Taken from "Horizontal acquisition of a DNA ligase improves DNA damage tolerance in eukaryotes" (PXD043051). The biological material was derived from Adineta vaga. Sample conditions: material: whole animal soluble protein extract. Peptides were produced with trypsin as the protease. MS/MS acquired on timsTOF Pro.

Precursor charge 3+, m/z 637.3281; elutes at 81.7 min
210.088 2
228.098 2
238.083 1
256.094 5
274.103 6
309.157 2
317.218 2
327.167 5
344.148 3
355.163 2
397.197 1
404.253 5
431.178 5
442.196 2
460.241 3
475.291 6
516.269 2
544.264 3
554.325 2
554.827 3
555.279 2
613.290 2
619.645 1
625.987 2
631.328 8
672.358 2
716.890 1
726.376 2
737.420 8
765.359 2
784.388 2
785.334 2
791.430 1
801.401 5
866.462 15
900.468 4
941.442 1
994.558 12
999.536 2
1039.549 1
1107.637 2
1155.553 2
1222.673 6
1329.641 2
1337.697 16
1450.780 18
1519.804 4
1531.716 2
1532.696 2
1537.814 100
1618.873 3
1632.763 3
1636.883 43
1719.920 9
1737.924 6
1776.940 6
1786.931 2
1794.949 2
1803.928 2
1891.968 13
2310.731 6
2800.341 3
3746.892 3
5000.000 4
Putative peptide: DGTVSLDDLKEVYASLGK (prob. 0.99)
Modifications: none; Chemical formula: C83H136N20O31; Error: -2.9 ppm; Matched intensity: 76%; Cleavages seen: 14 of 17; Measured neutral mass: 1908.962 Da; Order not fixed by the main ion series: V12-Y13, L16-K18
Assignments:
210.088 2 none
228.098 2 none
238.083 1 none
256.094 5 b(3)-H2O
274.103 6 b(3)
309.157 2 none
317.218 2 y(3)
327.167 5 none
344.148 3 internal LDD
355.163 2 b(4)-H2O
397.197 1 none
404.253 5 y(4)
431.178 5 internal SLDD
442.196 2 b(5)-H2O
460.241 3 none
475.291 6 y(5)
516.269 2 none
544.264 3 none
554.325 2 y(10)^2
554.827 3 none
555.279 2 b(6)-H2O
613.290 2 none
619.645 1 none
625.987 2 none
631.328 8 precursor-H2O^3
672.358 2 none
716.890 1 y(13)-H2O^2
726.376 2 none
737.420 8 y(7)
765.359 2 none
784.388 2 none
785.334 2 b(8)-H2O
791.430 1 none
801.401 5 none
866.462 15 y(8)
900.468 4 none
941.442 1 none
994.558 12 y(9)
999.536 2 none
1039.549 1 none
1107.637 2 y(10)
1155.553 2 b(11)-H2O
1222.673 6 y(11)
1329.641 2 none
1337.697 16 y(12)
1450.780 18 y(13)
1519.804 4 y(14)-H2O
1531.716 2 none
1532.696 2 none
1537.814 100 y(14)
1618.873 3 y(15)-H2O
1632.763 3 none
1636.883 43 y(15)
1719.920 9 y(16)-H2O
1737.924 6 y(16)
1776.940 6 y(17)-H2O
1786.931 2 none
1794.949 2 y(17)
1803.928 2 none
1891.968 13 none
2310.731 6 none
2800.341 3 none
3746.892 3 none
5000.000 4 none